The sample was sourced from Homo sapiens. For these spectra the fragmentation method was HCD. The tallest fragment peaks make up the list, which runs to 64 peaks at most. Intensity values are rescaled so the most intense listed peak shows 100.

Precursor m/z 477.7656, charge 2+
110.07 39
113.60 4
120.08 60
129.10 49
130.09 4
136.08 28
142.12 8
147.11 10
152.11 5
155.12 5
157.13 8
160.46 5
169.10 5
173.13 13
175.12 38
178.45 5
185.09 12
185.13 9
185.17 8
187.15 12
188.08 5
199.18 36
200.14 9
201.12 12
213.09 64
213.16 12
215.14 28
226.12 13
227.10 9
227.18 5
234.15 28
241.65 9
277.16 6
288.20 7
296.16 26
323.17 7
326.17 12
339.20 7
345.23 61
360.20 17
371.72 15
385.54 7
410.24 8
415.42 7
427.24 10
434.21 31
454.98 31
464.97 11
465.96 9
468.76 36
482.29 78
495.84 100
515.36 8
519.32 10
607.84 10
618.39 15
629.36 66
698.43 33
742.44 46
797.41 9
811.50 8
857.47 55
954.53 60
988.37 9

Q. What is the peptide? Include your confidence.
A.
1. PDLFHGLR | 99%

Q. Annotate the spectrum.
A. 175.12: y1, 288.20: y2, 345.23: y3, 482.29: y4, 241.65: y4++, 629.36: y5, 742.44: y6, 371.72: y6++, 857.47: y7, 213.09: b2, 326.17: b3, 185.09: a2, 468.76: precursor-H2O++, 954.53: precursor, 110.07: immonium H, 120.08: immonium F

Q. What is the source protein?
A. Leucine-rich repeat transmembrane neuronal protein 1 (LRRTM1, Q86UE6), residues 154 to 161.

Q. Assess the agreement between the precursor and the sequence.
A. Calculated m/z 477.7614 implies an error of +8.7 ppm.